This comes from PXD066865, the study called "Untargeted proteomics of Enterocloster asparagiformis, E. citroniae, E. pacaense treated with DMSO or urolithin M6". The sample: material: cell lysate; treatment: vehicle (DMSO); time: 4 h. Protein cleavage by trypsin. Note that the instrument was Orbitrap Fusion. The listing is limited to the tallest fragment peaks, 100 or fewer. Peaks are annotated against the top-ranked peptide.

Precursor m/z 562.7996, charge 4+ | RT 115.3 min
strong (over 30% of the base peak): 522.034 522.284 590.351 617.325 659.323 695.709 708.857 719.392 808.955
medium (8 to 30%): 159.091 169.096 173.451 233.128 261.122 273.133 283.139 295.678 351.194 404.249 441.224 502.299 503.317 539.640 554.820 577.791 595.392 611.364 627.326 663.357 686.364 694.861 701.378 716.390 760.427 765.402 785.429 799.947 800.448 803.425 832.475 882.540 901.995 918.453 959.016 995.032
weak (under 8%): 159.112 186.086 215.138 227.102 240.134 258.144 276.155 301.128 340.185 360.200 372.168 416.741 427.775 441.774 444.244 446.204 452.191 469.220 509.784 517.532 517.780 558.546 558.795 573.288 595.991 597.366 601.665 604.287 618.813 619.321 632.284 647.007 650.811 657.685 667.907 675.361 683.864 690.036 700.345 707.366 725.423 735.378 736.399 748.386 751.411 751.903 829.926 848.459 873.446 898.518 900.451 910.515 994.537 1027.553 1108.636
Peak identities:
y2 276.16
y3 404.25
y4 503.32
y5 590.35
y5++ 295.68
y6 719.39
y6++ 360.20
y7 832.48
y7++ 416.74
y13++ 760.43
y14++ 808.96
y14+++ 539.64
y15++ 902.00
y15+++ 601.67
y16++ 959.02
y17++ 994.54
y17+++ 663.36
y18+++ 695.71
y18++++ 522.03
b2 261.12
b4 446.20
b5 632.28
b11++ 659.32
b12++ 708.86
b13++ 765.40
b14++ 829.93
b15++ 873.45
y2-H2O 258.14
y6-H2O 701.38
y6-H2O++ 351.19
y14-H2O++ 799.95
y14-NH3++ 800.45
b11-NH3++ 650.81
b12-NH3++ 700.35
a2 233.13
a5 604.29
parent-NH3++++ 558.55
int(PA) 169.10
int(AN) 186.09
int(NW-CO) 273.13
int(PAN) 283.14
int(NW) 301.13
int(ANW) 372.17
int(ESVK) 444.24
int(PANW) 469.22
int(PGLRFD) 686.36
immonium W 159.09
y18++++ iso1 522.28
parent-NH3++++ iso1 558.80
y17++ iso1 995.03
First choice: YPANWPGLRFDVLESVKEK (99%)
PTMs: none
Error: +0.2 ppm
Cleavages seen: 13 of 18
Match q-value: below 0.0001
Measured neutral mass: 2247.169 Da